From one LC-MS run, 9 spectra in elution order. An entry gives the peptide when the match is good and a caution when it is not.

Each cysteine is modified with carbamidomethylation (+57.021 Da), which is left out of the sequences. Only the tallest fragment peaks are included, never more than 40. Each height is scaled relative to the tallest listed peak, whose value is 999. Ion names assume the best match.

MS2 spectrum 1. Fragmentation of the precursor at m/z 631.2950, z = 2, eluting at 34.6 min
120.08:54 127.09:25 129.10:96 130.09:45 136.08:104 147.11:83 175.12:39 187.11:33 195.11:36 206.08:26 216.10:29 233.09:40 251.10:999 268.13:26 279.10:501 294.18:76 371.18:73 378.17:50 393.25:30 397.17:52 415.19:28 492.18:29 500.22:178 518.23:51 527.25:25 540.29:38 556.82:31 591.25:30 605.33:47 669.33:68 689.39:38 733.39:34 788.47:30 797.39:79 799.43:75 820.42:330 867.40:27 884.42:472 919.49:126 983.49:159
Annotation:
147.11: y1
294.18: y2
393.25: y3
540.29: y4
669.33: y5
797.39: y6
884.42: y7
983.49: y8
279.10: b2
378.17: b3
129.10: y1-H2O
130.09: y1-NH3
605.33: y5-CH4SO
733.39: y6-CH4SO
820.42: y7-CH4SO
867.40: y7-NH3
919.49: y8-CH4SO
251.10: a2
187.11: int(VS)
216.10: int(SQ)
492.18: int(SQEM(ox))
120.08: imm F
136.08: imm Y
Candidate: DYVSQEM(ox)VFK - 0.99

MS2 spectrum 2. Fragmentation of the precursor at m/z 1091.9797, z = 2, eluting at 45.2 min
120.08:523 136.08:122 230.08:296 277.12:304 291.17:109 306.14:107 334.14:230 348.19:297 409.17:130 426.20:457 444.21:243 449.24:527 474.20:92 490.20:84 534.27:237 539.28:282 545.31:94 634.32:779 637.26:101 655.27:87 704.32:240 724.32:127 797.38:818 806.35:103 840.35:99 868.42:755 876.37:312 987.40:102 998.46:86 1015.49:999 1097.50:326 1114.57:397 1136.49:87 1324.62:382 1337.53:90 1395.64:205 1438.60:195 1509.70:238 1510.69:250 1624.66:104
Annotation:
291.17: y3
348.19: y4
449.24: y5
634.32: y7
797.38: y8
868.42: y9
1015.49: y10
490.20: b4
998.46: y10-NH3
334.14: int(AFD)
120.08: imm F
136.08: imm Y
Candidate: (ac)-NAFDGYNACIFAYGQTGSGK - 0.90

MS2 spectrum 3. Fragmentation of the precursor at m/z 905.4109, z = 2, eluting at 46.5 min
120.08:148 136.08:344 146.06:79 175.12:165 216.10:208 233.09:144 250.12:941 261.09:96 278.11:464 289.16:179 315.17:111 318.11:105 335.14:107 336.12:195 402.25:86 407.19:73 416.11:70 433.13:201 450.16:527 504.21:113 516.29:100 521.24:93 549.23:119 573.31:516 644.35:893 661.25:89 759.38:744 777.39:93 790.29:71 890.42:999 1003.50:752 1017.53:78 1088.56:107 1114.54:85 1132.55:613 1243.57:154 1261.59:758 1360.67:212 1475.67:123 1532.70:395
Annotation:
175.12: y1
289.16: y2
402.25: y3
516.29: y4
573.31: y5
644.35: y6
759.38: y7
890.42: y8
1003.50: y9
1132.55: y10
1261.59: y11
1360.67: y12
1475.67: y13
1532.70: y14
278.11: b2
335.14: b3
450.16: b4
549.23: b5
1114.54: y10-H2O
1243.57: y11-H2O
261.09: b2-NH3
318.11: b3-NH3
433.13: b4-NH3
661.25: b6-NH3
790.29: b7-NH3
250.12: a2
521.24: a5
336.12: int(YGD)
136.08: imm Y
Candidate: NYGDVEELMDAGNINR - 0.99

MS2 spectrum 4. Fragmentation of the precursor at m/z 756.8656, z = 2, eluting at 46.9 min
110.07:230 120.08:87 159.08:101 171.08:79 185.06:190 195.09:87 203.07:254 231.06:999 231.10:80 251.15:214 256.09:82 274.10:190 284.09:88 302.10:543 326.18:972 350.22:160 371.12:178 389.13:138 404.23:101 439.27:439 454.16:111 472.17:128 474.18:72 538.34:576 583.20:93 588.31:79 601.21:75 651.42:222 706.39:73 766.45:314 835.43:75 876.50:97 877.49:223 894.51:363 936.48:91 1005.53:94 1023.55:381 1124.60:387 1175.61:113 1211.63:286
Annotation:
326.18: y3
439.27: y4
538.34: y5
651.42: y6
766.45: y7
894.51: y8
1023.55: y9
1124.60: y10
1211.63: y11
231.06: b2
302.10: b3
389.13: b4
876.50: y8-H2O
877.49: y8-NH3
1005.53: y9-H2O
284.09: b3-H2O
371.12: b4-H2O
472.17: b5-H2O
601.21: b6-H2O
203.07: a2
274.10: a3
159.08: int(AS)
195.09: int(HG)
251.15: int(LH)
350.22: int(VLH)
474.18: int(TEQD)
110.07: imm H
Candidate: DDASTEQDIVLHGL - 0.99

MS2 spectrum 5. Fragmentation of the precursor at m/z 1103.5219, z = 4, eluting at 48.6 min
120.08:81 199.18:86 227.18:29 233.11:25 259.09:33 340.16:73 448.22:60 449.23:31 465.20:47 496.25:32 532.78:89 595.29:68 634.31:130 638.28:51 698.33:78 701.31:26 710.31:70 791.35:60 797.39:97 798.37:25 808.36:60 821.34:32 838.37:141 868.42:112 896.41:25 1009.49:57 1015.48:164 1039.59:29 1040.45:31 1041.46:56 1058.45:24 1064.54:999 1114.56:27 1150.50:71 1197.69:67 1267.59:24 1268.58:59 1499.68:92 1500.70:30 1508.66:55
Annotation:
448.22: y3
595.29: y4
710.31: y5
838.37: y6
1064.54: y8
532.78: y8^2+
821.34: y6-NH3
120.08: imm F
Candidate: (ac)-MFDGYLIPQFPCVKNFTVEWQEMCRKLLQDFWSR - 0.60 or none of these - 0.40

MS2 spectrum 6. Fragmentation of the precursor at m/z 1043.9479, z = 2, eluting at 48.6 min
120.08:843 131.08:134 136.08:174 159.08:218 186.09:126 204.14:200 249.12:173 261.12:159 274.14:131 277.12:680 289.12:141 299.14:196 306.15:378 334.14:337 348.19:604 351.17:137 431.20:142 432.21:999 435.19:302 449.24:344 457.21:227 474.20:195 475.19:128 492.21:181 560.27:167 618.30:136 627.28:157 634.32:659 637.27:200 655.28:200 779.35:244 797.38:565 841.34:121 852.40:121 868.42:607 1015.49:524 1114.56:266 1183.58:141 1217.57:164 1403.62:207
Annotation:
204.14: y2
348.19: y4
449.24: y5
634.32: y7
797.38: y8
868.42: y9
1015.49: y10
274.14: y3-NH3
432.21: y5-NH3
560.27: y6-NH3
131.08: int(GT-CO)
159.08: int(GT)
186.09: int(GQ)
120.08: imm F
136.08: imm Y
Candidate: SCMSGYN(deam)GTIFAYGQTGSGK - 0.90

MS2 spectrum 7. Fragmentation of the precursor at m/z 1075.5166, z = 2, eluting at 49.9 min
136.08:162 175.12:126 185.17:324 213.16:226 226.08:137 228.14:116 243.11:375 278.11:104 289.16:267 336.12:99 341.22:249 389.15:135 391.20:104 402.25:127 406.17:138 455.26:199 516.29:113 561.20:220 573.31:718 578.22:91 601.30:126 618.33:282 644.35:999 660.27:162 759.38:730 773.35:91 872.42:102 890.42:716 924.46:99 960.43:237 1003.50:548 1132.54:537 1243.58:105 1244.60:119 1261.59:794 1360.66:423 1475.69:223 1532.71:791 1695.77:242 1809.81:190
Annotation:
175.12: y1
289.16: y2
402.25: y3
516.29: y4
573.31: y5
644.35: y6
759.38: y7
890.42: y8
1003.50: y9
1132.54: y10
1261.59: y11
1360.66: y12
1475.69: y13
1532.71: y14
1695.77: y15
1809.81: y16
213.16: b2
341.22: b3
455.26: b4
618.33: b5
960.43: y17-H2O^2+
601.30: b5-NH3
773.35: b7-NH3
872.42: b8-NH3
1243.58: b11-NH3
185.17: a2
228.14: int(VQ)
243.11: int(QN)
278.11: int(NY)
336.12: int(YGD)
406.17: int(QNY)
136.08: imm Y
Candidate: LVQNYGDVEELMDAGNINR - 0.99

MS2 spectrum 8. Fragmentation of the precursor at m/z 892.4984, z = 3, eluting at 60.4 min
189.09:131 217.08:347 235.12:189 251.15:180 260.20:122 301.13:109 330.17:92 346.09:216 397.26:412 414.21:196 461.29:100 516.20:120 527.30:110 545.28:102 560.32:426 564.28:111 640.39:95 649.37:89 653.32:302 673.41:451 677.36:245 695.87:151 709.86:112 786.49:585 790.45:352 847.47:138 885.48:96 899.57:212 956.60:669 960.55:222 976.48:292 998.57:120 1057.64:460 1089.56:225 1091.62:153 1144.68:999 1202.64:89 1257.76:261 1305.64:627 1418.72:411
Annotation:
260.20: y2
397.26: y3
560.32: y4
673.41: y5
786.49: y6
899.57: y7
956.60: y8
1057.64: y9
1144.68: y10
1257.76: y11
217.08: b2
330.17: b3
564.28: b5
677.36: b6
790.45: b7
847.47: b8
960.55: b9
1305.64: b12
653.32: b12^2+
1418.72: b13
709.86: b13^2+
189.09: a2
649.37: a6
235.12: int(PH)
251.15: int(HL)
301.13: int(YH)
346.09: int(DDD)
414.21: int(LYH)
461.29: int(LPHL)
527.30: int(ILYH)
Candidate: SELPHLIGIDDDLLSTGIILYHLK - 0.99

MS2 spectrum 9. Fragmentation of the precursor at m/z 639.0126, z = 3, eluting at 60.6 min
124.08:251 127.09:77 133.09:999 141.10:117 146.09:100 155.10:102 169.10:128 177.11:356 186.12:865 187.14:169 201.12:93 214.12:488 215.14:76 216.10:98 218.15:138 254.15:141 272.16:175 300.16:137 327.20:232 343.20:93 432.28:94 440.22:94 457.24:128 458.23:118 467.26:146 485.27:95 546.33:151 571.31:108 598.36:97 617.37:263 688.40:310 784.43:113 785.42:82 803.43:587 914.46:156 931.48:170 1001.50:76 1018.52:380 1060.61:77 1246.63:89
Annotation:
218.15: y2
432.28: y4
546.33: y5
617.37: y6
688.40: y7
803.43: y8
931.48: y9
1018.52: y10
1246.63: y12
214.12: b2
327.20: b3
485.27: b5
598.36: b6
784.43: b8
201.12: y2-NH3
785.42: y8-H2O
914.46: y9-NH3
457.24: y9-H2O^2+
1001.50: y10-NH3
467.26: b5-H2O
186.12: a2
187.14: int(TL-CO)
215.14: int(TL)
216.10: int(SQ)
254.15: int(ISA-H2O)
272.16: int(ISA)
300.16: int(LAD)
343.20: int(SALA)
Candidate: NVISALADLSQDAANTLAK - 0.99

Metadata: The biological source of the sample is Homo sapiens. Fragmentation | HCD.